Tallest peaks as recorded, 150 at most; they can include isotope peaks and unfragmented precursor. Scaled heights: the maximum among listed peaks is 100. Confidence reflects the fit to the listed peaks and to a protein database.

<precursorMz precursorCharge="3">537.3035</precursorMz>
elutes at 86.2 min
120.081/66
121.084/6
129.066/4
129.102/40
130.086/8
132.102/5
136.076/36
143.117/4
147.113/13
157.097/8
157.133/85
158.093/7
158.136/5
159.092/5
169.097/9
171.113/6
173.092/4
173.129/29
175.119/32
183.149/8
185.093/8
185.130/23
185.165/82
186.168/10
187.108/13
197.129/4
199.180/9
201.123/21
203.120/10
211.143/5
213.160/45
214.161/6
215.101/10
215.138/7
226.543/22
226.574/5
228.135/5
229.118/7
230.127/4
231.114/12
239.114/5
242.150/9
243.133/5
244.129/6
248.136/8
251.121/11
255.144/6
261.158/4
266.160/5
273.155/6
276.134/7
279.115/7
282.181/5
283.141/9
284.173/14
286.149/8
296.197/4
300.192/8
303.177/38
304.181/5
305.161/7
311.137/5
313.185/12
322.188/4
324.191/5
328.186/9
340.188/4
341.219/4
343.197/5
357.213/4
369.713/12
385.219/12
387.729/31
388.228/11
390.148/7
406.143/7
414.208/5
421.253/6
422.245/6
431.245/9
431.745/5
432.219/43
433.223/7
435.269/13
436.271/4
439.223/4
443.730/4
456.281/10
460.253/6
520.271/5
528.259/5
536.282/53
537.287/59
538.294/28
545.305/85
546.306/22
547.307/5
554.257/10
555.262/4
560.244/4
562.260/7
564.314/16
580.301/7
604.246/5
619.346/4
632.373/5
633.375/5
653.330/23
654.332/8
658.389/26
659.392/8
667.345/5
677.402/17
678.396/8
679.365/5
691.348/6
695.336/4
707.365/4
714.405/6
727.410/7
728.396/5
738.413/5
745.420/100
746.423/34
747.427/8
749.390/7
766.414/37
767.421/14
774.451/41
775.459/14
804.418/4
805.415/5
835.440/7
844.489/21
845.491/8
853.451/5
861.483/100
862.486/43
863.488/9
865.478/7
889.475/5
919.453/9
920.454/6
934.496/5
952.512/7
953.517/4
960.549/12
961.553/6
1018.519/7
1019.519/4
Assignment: FYKDVLVSLLEQR
Confidence in the match: 99%
Next best: none found
Modified residues: none
Chemical formula: C75H120N18O21
Precursor mass error: +0.7 ppm
Backbone bonds with an ion: 10 of 12
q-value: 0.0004
From protein: Uncharacterized protein (Ferpe_1673, H9UDY8)
Precursor neutral mass: 1608.889 Da
Order taken from the database: F1-Y2, K3-D4
Fragment ions: 175.12 y_1 | 303.18 y_2 | 432.22 y_3 | 545.31 y_4 | 273.16 y_4(2+) | 658.39 y_5 | 745.42 y_6 | 844.49 y_7 | 311.14 b_2 | 554.26 b_4 | 653.33 b_5 | 766.41 b_6 | 865.48 b_7 | 952.51 b_8 | 158.09 y_1-17 | 286.15 y_2-17 | 414.21 y_3-18 | 727.41 y_6-18 | 728.40 y_6-17 | 749.39 b_6-17 | 934.50 b_8-18 | 283.14 a_2 | 282.18 LVS-18 internal | 300.19 LVS internal | 328.19 DVL internal | 343.20 KDV internal | 456.28 KDVL internal | 120.08 immonium F | 136.08 immonium Y | 121.08 immonium F M+1 | 304.18 y_2 M+1 | 433.22 y_3 M+1 | 546.31 y_4 M+1 | 547.31 y_4 M+2 | 555.26 b_4 M+1 | 654.33 b_5 M+1 | 659.39 y_5 M+1 | 746.42 y_6 M+1 | 747.43 y_6 M+2 | 767.42 b_6 M+1 | 845.49 y_7 M+1 | 953.52 b_8 M+1

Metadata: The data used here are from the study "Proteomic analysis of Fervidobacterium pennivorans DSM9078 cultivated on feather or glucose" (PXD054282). The sample material stems from Fervidobacterium pennivorans DSM 9078. Sample conditions: strain: DSM 9078; genome: CP003260. Digestion protease: trypsin. Run on Orbitrap Exploris 480.